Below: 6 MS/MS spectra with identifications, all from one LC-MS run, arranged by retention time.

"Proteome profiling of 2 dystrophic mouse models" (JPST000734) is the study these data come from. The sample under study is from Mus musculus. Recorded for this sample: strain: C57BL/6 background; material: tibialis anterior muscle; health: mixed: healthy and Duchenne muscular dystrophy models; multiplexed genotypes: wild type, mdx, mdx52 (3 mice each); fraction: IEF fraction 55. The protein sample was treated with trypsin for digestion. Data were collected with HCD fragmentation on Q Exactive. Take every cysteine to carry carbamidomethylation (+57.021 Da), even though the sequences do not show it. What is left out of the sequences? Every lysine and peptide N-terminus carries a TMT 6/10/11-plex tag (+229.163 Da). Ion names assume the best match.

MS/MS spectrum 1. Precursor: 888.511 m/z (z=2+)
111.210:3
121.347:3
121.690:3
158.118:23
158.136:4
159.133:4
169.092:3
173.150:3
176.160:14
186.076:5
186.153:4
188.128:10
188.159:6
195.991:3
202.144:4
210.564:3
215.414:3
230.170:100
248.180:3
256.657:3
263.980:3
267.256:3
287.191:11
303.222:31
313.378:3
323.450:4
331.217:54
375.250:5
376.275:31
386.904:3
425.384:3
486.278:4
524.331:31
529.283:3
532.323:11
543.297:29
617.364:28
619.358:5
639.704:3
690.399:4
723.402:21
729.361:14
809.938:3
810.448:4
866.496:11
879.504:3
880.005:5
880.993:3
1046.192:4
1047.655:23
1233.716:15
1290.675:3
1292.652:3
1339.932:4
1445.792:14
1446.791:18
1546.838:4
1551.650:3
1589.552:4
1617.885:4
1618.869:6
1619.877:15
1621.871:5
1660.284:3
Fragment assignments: 230.17 [intact tag] | 331.22 [b1] | 524.33 [y5 2+] | 376.28 [y1] | 303.22 [a1] | 543.30 [b3] | 617.36 [y7 2+] | 1047.66 [y5] | 723.40 [y9 2+] | 1446.79 [y9 iso1] | 1233.72 [y7] | 729.36 [b5] | 1445.79 [y9] | 880.01 [parent-H2O 2+ iso1] | 619.36 [y3] | 690.40 [y4] | 879.50 [parent-H2O 2+]
Proposed peptides:
  TPDADKANEK, 0.98
Intensity explained: 64%

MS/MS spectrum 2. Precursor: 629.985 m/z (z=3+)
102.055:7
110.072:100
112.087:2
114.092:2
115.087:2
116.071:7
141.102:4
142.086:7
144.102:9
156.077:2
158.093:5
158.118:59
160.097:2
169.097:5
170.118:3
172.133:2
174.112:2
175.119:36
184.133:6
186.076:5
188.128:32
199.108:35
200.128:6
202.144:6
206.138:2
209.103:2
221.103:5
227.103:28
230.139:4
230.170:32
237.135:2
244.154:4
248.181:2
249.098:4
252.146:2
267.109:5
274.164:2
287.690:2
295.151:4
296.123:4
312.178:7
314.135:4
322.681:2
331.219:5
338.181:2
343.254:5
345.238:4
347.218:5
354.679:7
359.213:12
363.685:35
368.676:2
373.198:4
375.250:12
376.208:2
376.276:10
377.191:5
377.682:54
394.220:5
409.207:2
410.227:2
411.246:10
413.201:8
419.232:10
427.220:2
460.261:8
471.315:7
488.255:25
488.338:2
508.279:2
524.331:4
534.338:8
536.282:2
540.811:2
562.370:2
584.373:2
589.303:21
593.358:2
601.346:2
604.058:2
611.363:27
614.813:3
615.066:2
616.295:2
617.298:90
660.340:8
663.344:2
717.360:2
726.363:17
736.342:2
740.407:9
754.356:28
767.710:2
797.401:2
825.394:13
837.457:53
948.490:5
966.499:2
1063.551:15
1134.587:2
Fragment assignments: 110.07 [immonium H] | 617.30 [b3] | 377.68 [b4 2+] | 837.46 [y7] | 175.12 [y1] | 199.11 [internal PE-CO] | 230.17 [intact tag] | 227.10 [internal PE] | 754.36 [b4] | 611.36 [y5] | 488.26 [b2] | 589.30 [a3] | 726.36 [a4] | 1063.55 [y9] | 825.39 [b5] | 359.21 [b1] | 419.23 [y7 2+] | 411.25 [y3] | 740.41 [y6] | 460.26 [a2] | 413.20 [b5 2+] | 312.18 [y2] | 102.06 [immonium E] | 948.49 [y8-H2O] | 331.22 [a1] | 169.10 [internal AP] | 158.09 [y1-NH3] | 394.22 [y3-NH3] | 267.11 [internal EH] | 296.12 [internal PES-H2O] | 295.15 [y2-NH3] | 314.14 [internal PES] | 524.33 [y4] | 249.10 [internal EH-H2O] | 141.10 [internal AP-CO] | 1134.59 [y10] | 112.09 [immonium R-NH3] | 736.34 [b4-H2O] | 209.10 [internal HA] | 427.22 [internal PESI] | 368.68 [b4-H2O 2+] | 797.40 [a5] | 663.34 [internal PESIVH] | 410.23 [y7-H2O 2+] | 966.50 [y8] | 237.14 [internal VH]
Proposed peptides:
  EEEHAPEPESIVHR, 0.99
Intensity explained: 69%

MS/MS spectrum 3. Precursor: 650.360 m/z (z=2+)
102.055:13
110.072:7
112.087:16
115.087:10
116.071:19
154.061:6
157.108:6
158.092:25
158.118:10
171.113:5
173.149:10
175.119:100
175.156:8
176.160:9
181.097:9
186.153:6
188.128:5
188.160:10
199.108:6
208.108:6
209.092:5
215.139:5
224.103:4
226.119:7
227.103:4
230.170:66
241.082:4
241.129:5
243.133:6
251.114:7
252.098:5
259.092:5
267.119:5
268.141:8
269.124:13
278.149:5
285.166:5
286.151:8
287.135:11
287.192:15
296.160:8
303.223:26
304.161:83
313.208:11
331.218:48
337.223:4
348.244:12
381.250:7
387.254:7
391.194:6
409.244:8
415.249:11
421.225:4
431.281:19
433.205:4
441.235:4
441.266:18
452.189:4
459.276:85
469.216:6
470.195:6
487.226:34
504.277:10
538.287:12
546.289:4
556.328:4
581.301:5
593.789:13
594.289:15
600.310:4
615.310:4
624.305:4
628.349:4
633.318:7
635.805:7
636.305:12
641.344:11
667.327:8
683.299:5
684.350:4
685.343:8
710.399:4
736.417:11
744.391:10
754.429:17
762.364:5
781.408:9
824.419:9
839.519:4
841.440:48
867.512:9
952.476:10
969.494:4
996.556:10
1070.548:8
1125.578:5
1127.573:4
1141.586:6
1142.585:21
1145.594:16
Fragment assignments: 175.12 [y1] | 459.28 [b2] | 304.16 [y2] | 230.17 [intact tag] | 841.44 [y7] | 331.22 [b1] | 303.22 [a1] | 158.09 [y1-NH3] | 431.28 [a2] | 441.27 [b2-H2O] | 754.43 [b5] | 112.09 [immonium R-NH3] | 102.06 [immonium E] | 538.29 [internal PPTIE] | 736.42 [b5-H2O] | 287.14 [y2-NH3] | 996.56 [b7] | 952.48 [y8-NH3] | 744.39 [y6] | 867.51 [b6] | 181.10 [internal PT-H2O] | 824.42 [y7-NH3] | 667.33 [internal PPTIEE] | 286.15 [y2-H2O] | 296.16 [internal PPT] | 409.24 [internal PPTI] | 226.12 [internal QP] | 199.11 [internal PT] | 157.11 [y1-H2O] | 243.13 [internal IE] | 259.09 [internal EE] | 215.14 [internal TI] | 278.15 [internal PPT-H2O] | 171.11 [internal PT-CO] | 839.52 [a6] | 441.24 [internal PTIE] | 556.33 [b3] | 969.49 [y8] | 546.29 [y4] | 433.21 [y3] | 241.08 [internal EE-H2O] | 421.23 [y7 2+]
Proposed peptides:
  TQPPTIEER, 0.99
Intensity explained: 61%

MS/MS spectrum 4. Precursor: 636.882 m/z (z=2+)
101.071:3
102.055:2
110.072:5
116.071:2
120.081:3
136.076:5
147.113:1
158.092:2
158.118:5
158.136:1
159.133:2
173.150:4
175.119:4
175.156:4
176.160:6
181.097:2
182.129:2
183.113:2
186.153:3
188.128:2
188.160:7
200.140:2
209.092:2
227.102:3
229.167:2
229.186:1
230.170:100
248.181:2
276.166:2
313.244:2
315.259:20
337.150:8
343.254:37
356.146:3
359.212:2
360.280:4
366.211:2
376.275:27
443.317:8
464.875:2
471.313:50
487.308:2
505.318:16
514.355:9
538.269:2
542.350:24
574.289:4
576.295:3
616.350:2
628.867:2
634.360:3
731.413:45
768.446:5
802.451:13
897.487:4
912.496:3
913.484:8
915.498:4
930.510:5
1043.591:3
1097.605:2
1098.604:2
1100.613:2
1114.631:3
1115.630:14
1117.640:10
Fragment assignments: 230.17 [intact tag] | 471.31 [b2] | 731.41 [y4] | 343.25 [b1] | 376.28 [y1] | 542.35 [b3] | 315.26 [a1] | 505.32 [y2] | 802.45 [y5] | 514.36 [a3] | 443.32 [a2] | 913.48 [y6-NH3] | 768.45 [b5] | 930.51 [y6] | 897.49 [b6] | 912.50 [y6-H2O] | 356.15 [internal PEE] | 101.07 [immonium Q] | 634.36 [y3] | 227.10 [internal PE] | 209.09 [internal PE-H2O] | 102.06 [immonium E] | 487.31 [y2-H2O] | 616.35 [y3-H2O] | 366.21 [y4 2+]
Proposed peptides:
  LQAPEEK, 0.99
Intensity explained: 74%

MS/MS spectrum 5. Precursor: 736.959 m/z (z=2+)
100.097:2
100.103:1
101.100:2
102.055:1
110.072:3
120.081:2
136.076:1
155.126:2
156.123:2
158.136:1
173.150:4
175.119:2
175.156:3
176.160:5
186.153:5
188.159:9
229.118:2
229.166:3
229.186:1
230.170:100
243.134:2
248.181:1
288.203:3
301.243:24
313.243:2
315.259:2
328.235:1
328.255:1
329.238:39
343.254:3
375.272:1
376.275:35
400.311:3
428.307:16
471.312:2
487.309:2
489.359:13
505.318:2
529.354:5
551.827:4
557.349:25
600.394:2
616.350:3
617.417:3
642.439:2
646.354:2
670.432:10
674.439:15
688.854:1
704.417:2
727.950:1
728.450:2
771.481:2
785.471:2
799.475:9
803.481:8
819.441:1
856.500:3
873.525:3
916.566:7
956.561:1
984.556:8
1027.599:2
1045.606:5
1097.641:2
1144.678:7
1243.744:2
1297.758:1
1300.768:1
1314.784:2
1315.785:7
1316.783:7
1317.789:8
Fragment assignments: 230.17 [intact tag] | 329.24 [b1] | 376.28 [y1] | 557.35 [b3] | 301.24 [a1] | 428.31 [b2] | 674.44 [y4] | 489.36 [y2] | 670.43 [b4] | 799.48 [b5] | 984.56 [b7] | 803.48 [y5] | 916.57 [y6] | 1144.68 [y8] | 1045.61 [y7] | 529.35 [a3] | 400.31 [a2] | 856.50 [b6] | 617.42 [y3] | 728.45 [parent-NH3 2+] | 229.12 [internal VE] | 1097.64 [b8] | 243.13 [internal EL] | 1027.60 [y7-H2O] | 642.44 [a4] | 600.39 [y3-NH3] | 785.47 [y5-H2O] | 771.48 [a5] | 956.56 [a7] | 102.06 [immonium E] | 727.95 [parent-H2O 2+]
Proposed peptides:
  VVELEGQLK, 0.99
Intensity explained: 76%

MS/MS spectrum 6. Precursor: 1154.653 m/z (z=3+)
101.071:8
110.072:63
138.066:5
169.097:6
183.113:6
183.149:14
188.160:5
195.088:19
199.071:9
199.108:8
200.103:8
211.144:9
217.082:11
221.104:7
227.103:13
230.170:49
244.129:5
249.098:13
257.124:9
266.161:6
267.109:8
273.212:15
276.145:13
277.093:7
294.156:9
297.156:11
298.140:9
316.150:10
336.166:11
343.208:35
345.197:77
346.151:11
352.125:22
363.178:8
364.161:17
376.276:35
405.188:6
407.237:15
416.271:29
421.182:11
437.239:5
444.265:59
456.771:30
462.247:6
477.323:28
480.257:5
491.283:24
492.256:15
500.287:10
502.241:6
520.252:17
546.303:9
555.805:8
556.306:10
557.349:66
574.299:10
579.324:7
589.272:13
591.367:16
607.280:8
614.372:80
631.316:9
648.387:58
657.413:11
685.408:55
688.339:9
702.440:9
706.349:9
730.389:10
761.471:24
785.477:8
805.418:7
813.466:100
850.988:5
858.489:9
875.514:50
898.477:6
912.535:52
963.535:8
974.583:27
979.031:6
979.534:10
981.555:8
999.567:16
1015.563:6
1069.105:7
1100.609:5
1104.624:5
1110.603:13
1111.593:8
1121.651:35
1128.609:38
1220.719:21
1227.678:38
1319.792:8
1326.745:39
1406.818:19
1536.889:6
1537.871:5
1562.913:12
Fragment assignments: 813.47 [b6] | 614.37 [b4] | 345.20 [b1] | 557.35 [b3] | 110.07 [immonium H] | 444.27 [b2] | 648.39 [y4] | 685.41 [b5] | 912.54 [b7] | 875.51 [y6] | 230.17 [intact tag] | 1326.75 [b11] | 1227.68 [b10] | 1128.61 [b9] | 376.28 [y1] | 1121.65 [y8] | 416.27 [a2] | 477.32 [y2] | 974.58 [y7] | 761.47 [y5] | 1220.72 [y9] | 1406.82 [y11] | 195.09 [internal HG] | 364.16 [internal PEH] | 520.25 [internal PEHGV] | 591.37 [y3] | 999.57 [b8] | 183.15 [internal PL-CO] | 249.10 [internal EH-H2O] | 1110.60 [b9-H2O] | 227.10 [internal PE] | 1562.91 [y13] | 346.15 [internal PEH-H2O] | 421.18 [internal PEHG] | 657.41 [a5] | 217.08 [internal SE] | 979.53 [b17 2+ iso1] | 316.15 [internal VSE] | 574.30 [internal PLPEH] | 294.16 [internal HGV] | 211.14 [internal PL] | 858.49 [y6-NH3] | 298.14 [internal VSE-H2O] | 199.07 [internal SE-H2O] | 631.32 [internal PLPEHG] | 257.12 [internal GAQ] | 981.56 [b8-H2O] | 199.11 [internal PE-CO] | 1111.59 [b9-NH3] | 200.10 [internal AQ] | 963.54 [y16 2+] | 607.28 [internal PEHGVS] | 101.07 [immonium Q] | 1319.79 [y10] | 267.11 [internal EH] | 979.03 [b17 2+] | 1536.89 [b13] | 244.13 [internal GVS] | 437.24 [internal PLPE] | 1104.62 [y8-NH3] | 1100.61 [a9]
Proposed peptides:
  DVLGAQVSEVVPLPEHGVSVVFVNLGNTK, 0.99
Intensity explained: 78%